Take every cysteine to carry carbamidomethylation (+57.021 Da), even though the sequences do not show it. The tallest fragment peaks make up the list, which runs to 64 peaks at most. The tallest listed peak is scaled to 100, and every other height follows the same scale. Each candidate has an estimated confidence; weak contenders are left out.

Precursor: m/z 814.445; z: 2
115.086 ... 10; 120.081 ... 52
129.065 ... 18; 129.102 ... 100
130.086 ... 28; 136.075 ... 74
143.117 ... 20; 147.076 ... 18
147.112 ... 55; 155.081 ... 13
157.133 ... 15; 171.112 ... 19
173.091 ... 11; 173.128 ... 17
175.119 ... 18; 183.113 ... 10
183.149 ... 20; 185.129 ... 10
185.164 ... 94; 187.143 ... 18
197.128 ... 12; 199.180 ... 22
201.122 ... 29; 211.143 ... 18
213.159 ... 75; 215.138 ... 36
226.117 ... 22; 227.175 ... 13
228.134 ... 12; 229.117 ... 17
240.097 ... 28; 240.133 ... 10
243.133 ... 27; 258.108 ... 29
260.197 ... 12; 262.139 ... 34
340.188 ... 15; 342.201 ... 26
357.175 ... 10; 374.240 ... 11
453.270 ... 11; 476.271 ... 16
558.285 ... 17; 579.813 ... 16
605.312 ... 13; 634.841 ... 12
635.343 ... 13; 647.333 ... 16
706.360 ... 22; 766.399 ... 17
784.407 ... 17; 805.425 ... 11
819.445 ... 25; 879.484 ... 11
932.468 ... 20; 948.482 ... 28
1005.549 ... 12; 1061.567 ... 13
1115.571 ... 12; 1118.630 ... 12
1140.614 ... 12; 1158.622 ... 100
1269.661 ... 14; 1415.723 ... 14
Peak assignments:
129.10,y1-H2O
130.09,y1-NH3
147.11,y1
183.15,PL-CO internal
185.16,a2
187.14,LT-CO internal
197.13,LT-H2O internal
201.12,VE-CO internal
211.14,PL internal
213.16,b2
215.14,LT internal
226.12,QP internal
229.12,VE internal
240.10,EQ-H2O internal
243.13,LE internal
258.11,EQ internal
262.14,y2
340.19,PLE internal
342.20,b3
357.18,VEQ internal
453.27,PLEL internal
476.27,y4
579.81,y10²⁺
605.31,y5
634.84,y11-H2O²⁺
635.34,y11-H2O²⁺ M+1
706.36,y6
819.45,y7
948.48,y8
1005.55,b9-H2O
1061.57,y9
1140.61,y10-H2O
1158.62,y10
1269.66,y11-NH3
1415.72,y12
Ranking:
  IVEQPLELTETLN[Deamidated]K | 98%
Modifications: deamidation on N13 | Monoisotopic mass: 1626.8716 Da | Explained intensity: 66% | Cleavages seen: 11 of 13 | Stretches of unproven order: I1-V2, T11-L12

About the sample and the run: The peptides result from digestion with trypsin. MS2 spectra: HCD, acquired on Q Exactive Plus.